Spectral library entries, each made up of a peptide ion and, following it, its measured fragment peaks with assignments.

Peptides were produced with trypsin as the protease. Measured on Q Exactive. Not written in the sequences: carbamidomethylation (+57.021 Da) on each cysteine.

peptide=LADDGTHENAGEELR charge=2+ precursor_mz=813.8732
157.13 8 a(2)
175.12 15 y(1)
185.13 7 b(2)
199.36 2
199.37 7
239.11 3 int(TH)
249.10 1 int(HE-H2O)
267.11 5 int(HE)
268.97 1
271.18 2 y(2)-NH3
288.20 30 y(2)
296.14 2 int(GTH)
300.16 2 b(3)
315.42 1
339.56 1
382.69 1
417.25 8 y(3)
425.18 1 int(GTHE)
510.23 2
546.29 2 y(4)
548.64 1
555.24 2 b(6)-H2O
578.28 3 y(10)++
603.31 23 y(5)
647.28 2
656.23 2
656.29 1
660.14 2
665.30 2
674.35 25 y(6)
682.32 8 a(7)
692.30 4 b(7)-H2O
705.30 2
710.31 11 b(7)
712.80 2 y(13)-H2O++
713.30 5 y(13)-NH3++
721.82 15 y(13)++
726.28 2
730.13 2
739.32 3
748.32 3 y(14)-H2O++
762.32 2
771.37 5 y(7)-NH3
788.39 70 y(7)
795.86 3
811.35 2
839.35 9 b(8)
899.41 7
917.43 93 y(8)
953.39 3 b(9)
958.99 2
1054.49 100 y(9)
1133.50 6
1155.55 5 y(10)
1195.55 11
1212.57 62 y(11)
1310.56 4 y(12)-NH3
1327.59 29 y(12)
1339.53 3 b(13)
1407.88 2
1442.61 12 y(13)
1513.65 26 y(14)
1608.72 31
1626.74 83 precursor
Est. probability: 99%